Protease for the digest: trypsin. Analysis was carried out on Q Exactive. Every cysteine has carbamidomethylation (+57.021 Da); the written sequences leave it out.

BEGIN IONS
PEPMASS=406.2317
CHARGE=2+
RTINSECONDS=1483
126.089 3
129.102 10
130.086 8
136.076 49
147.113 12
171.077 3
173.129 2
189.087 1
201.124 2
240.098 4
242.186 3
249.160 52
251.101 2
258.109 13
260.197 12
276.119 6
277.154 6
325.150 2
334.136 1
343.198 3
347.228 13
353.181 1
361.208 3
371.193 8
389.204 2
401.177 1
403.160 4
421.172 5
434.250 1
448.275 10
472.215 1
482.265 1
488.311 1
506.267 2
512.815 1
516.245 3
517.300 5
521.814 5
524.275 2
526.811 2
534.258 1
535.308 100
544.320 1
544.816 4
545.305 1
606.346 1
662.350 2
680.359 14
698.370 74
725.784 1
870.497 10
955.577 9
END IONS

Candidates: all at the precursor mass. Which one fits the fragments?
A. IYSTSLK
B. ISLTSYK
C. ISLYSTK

A, i.e. IYSTSLK.

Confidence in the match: 0.99
Assigned peaks:
* 535.31 = y5
* 698.37 = y6
* 249.16 = a2
* 136.08 = Imm-Y
* 680.36 = y6-H2O
* 258.11 = internal STS-H2O
* 347.23 = y3
* 147.11 = y1
* 260.20 = y2
* 129.10 = y1-H2O
* 448.28 = y4
* 130.09 = y1-NH3
* 277.15 = b2
* 276.12 = internal STS
* 517.30 = y5-H2O
* 242.19 = y2-H2O
* 171.08 = internal ST-H2O
* 251.10 = internal YS
* 201.12 = internal SL
* 173.13 = internal SL-CO
* 389.20 = internal STSL
* 534.26 = b5-H2O
* 189.09 = internal ST